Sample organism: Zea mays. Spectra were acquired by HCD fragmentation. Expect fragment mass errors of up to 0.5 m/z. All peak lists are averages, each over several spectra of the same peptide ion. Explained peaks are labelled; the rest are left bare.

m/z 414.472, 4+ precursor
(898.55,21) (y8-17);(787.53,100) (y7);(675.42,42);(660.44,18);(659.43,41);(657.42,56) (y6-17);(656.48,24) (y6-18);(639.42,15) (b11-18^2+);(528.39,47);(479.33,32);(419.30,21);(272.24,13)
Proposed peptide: HLNLDFQLQEGGRK (confidence 60%)